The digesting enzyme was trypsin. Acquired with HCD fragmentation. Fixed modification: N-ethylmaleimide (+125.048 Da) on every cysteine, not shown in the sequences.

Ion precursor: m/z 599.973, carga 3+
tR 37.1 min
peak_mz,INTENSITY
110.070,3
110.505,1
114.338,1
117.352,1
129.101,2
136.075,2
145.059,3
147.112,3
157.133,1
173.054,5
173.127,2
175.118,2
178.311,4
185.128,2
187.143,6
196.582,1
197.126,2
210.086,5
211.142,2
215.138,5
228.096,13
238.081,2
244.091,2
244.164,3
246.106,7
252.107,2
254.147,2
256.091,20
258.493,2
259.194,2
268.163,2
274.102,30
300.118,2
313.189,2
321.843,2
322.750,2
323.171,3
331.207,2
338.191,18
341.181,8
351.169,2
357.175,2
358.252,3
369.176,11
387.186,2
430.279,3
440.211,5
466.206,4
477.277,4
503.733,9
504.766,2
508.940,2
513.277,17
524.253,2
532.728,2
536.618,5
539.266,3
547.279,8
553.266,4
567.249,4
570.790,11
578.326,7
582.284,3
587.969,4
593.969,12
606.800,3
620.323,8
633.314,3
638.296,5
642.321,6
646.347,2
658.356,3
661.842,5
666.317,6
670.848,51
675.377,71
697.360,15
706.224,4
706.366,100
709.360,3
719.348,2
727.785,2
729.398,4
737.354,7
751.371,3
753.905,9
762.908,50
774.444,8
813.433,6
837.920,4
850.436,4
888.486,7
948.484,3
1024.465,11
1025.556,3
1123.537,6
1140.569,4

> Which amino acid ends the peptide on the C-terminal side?
Lysine (K).

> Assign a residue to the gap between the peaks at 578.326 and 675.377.
The step is 97.051; proline (P) has residue mass 97.053 and matches it.

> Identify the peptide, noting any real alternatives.
1. DGTLATVDHNVPTSSRK - secure

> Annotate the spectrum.
m/z 706.366: y13 2+
m/z 675.377: y6
m/z 670.848: y12 2+
m/z 762.908: y14 2+
m/z 274.102: b3
m/z 256.091: b3-H2O
m/z 338.191: y6 2+
m/z 513.277: y9 2+
m/z 697.360: y13-H2O 2+
m/z 593.969: parent-H2O 3+
m/z 1024.465: b10
m/z 570.790: y10 2+
m/z 369.176: b4-H2O
m/z 503.733: b10-H2O 2+
m/z 753.905: y14-H2O 2+
m/z 620.323: y11 2+
m/z 774.444: y7
m/z 888.486: y8
m/z 246.106: a3
m/z 578.326: y5
m/z 1123.537: b11
m/z 813.433: y15 2+
m/z 187.143: int. TL-CO
m/z 215.138: int. TL
m/z 661.842: y12-H2O 2+
m/z 173.054: b2
m/z 440.211: b5-H2O
m/z 553.266: b11-H2O 2+
m/z 1140.569: y10
m/z 477.277: y4
m/z 466.206: int. VDHN
m/z 110.070: imm. H
m/z 1025.556: y9
m/z 147.112: y1
m/z 658.356: y6-NH3
m/z 145.059: a2
m/z 508.940: y14 3+
m/z 387.186: b4
m/z 185.128: int. LA
m/z 197.126: int. VP
m/z 252.107: int. HN
m/z 129.101: y1-H2O
m/z 504.766: y9-NH3 2+
m/z 157.133: int. LA-CO